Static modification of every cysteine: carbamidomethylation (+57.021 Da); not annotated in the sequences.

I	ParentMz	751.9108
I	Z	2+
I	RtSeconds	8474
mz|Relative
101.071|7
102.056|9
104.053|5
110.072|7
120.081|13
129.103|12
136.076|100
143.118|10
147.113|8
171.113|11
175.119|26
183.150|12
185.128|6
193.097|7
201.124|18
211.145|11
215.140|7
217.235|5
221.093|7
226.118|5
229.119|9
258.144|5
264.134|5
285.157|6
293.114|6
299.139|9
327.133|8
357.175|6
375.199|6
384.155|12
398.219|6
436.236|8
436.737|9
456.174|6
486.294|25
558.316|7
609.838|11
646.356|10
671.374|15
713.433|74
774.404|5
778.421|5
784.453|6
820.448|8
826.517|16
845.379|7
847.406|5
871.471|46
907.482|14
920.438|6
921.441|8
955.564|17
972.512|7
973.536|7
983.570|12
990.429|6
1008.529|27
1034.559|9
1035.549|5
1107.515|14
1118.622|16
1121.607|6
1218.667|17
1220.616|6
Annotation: 175.119 (y1 +R), 558.316 (y4 +FHV), 820.448 (y6 +YV), 907.482 (y7 +S), 1008.529 (y8 +T), 1121.607 (y9 +L), 1218.667 (y10 +P), 609.838 (y10++), 171.113 (b2 +GL), 285.157 (b3 +N), 143.118 (a2), 110.072 (imm(H)), 120.081 (imm(F)), 136.076 (imm(Y))
Best hit: GLNPLTSYVFHVR
Chance of being right: 99%
Modifications: none; Error: +1.9 ppm; Intensity explained: 33%; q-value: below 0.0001; Species: Homo sapiens; Neutral mass: 1501.807 Da
Looks chimeric with: GYYYEIPSIGAIR/2 at m/z 751.39, with 221.093 (b2), 384.155 (b3), 713.433 (y7), 826.517 (y8), 955.564 (y9), 1118.622 (y10)

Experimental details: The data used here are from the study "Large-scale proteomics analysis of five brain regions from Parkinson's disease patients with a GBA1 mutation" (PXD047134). Source species: Homo sapiens. Sample conditions: material: brain tissue; clinical group: idiopathic Parkinson's disease. Protein cleavage by trypsin. The fragmentation method was HCD, and the measurements were made on Q Exactive HF.